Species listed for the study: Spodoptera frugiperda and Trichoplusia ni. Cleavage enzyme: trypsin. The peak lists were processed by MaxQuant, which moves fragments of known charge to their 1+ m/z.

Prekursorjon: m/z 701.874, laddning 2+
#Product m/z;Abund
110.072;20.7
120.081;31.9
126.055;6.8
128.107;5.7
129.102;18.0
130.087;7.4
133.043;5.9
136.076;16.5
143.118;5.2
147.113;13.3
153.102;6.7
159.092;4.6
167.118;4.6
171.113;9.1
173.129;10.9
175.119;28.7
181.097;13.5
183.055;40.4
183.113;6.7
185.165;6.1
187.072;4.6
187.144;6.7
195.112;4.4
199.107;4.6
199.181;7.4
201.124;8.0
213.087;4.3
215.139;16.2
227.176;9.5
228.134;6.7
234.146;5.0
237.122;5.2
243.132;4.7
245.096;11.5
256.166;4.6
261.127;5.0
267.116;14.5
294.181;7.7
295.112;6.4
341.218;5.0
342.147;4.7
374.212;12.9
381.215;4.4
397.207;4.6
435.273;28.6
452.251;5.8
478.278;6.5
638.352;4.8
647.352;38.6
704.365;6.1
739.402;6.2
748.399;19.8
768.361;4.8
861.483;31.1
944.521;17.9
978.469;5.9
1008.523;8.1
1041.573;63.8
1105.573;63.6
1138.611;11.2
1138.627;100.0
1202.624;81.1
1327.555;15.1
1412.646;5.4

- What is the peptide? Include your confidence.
  VTPPM(+15.99)LTPDFLR (confidence 0.99)

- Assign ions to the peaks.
  175.119 (y1), 435.273 (y3), 647.352 (y5), 748.399 (y6), 861.483 (y7), 1008.523 (y8), 1105.573 (y9), 1202.624 (y10), 201.124 (b2), 944.521 (y8-CH4SO), 1041.573 (y9-CH4SO), 1138.627 (y10-CH4SO), 183.113 (b2-H2O), 173.129 (a2), 342.147 (PPM(+15.99) internal), 120.081 (Imm-F)

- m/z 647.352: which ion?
  The peak at m/z 647.352 is assigned to y5, which represents the last 5 residues (PDFLR), charge 1+.